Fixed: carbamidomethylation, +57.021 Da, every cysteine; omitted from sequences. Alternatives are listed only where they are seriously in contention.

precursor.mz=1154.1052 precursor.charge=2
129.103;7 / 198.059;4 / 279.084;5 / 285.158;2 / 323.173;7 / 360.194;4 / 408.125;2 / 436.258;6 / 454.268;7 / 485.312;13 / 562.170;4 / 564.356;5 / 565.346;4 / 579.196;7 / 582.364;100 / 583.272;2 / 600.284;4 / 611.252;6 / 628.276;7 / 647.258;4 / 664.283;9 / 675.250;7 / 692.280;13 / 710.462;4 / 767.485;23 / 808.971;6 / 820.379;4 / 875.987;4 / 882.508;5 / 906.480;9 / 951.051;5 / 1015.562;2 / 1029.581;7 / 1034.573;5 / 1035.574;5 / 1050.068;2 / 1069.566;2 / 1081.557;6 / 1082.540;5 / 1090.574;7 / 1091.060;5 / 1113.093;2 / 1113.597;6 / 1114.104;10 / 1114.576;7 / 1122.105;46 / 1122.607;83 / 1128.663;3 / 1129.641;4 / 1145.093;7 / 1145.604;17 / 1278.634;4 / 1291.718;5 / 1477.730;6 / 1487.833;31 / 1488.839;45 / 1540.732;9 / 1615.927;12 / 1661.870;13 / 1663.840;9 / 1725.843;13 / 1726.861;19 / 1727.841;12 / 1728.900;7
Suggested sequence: M[Oxidation]MENGIKPVYVFDGKPPQLK, 0.60; alternatively MM[Oxidation]ENGIKPVYVFDGKPPQLK, 0.35
Same sequence; the site is what is uncertain.
From protein: Flap endonuclease 1 (FEN1, P39748) | Organism: Homo sapiens
Identified fragments for the first candidate: y1-H2O at 129.103, b2 at 279.084, internal NGI at 285.158, internal PPQ at 323.173, internal PVY at 360.194, b3 at 408.125, internal PPQL at 436.258, y4 at 485.312, b5-NH3 at 562.170, y5-NH3 at 565.346, b5 at 579.196, y5 at 582.364, a6 at 664.283, b6-NH3 at 675.250, b6 at 692.280, y6 at 710.462, y7 at 767.485, b7 at 820.379, y8 at 882.508, y9 at 1029.581, precursor-CH4SO^2 at 1122.105, precursor-CH4SO^2 13C at 1122.607, y10 at 1128.663, precursor-H2O^2 at 1145.093, precursor-NH3^2 at 1145.604, b11 at 1278.634, y11 at 1291.718, y13 at 1487.833, y13 13C at 1488.839, b13 at 1540.732, y14 at 1615.927, b15 at 1725.843

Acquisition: Taxon: Homo sapiens. Enzyme: trypsin. The peptide ions were fragmented by HCD.